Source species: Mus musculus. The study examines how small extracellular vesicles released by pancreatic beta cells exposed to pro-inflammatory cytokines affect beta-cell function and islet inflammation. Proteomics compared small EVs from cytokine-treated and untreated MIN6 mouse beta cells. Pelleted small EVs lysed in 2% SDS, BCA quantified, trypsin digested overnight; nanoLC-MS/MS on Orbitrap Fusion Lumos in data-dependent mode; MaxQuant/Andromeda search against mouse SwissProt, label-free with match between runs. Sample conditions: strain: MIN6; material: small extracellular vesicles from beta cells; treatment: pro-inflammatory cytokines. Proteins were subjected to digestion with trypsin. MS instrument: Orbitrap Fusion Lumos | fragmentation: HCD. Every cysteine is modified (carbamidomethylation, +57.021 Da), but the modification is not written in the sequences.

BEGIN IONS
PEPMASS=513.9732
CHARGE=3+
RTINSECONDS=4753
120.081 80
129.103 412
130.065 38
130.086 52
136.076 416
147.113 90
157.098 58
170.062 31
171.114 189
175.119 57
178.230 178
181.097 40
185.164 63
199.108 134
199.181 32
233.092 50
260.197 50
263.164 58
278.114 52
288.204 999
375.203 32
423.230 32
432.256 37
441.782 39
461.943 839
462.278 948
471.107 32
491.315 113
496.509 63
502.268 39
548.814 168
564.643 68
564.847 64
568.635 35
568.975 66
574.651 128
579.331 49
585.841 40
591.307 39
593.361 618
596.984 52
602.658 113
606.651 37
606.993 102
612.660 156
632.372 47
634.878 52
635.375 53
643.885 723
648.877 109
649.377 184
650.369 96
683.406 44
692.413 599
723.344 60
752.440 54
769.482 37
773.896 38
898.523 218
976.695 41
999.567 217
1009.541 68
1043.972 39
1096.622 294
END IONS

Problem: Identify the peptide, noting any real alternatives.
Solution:
  GVPTGFVLPIRDIR - firm, 99%

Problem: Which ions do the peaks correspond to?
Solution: 175.119 y1, 288.204 y2, 441.782 y7++, 491.315 y8++, 564.847 y9++, 593.361 y10++, 643.885 y11++, 692.413 y12++, 461.943 y12+++, 157.098 b2, 683.406 b13++, 752.440 y6-NH3, 634.878 y11-H2O++, 635.375 y11-NH3++, 129.103 a2, 171.114 internal-PT-CO, 181.097 internal-PT-H2O, 199.108 internal-PT, 502.268 internal-PTGFV, 120.081 imm F, 462.278 y12+++ M+1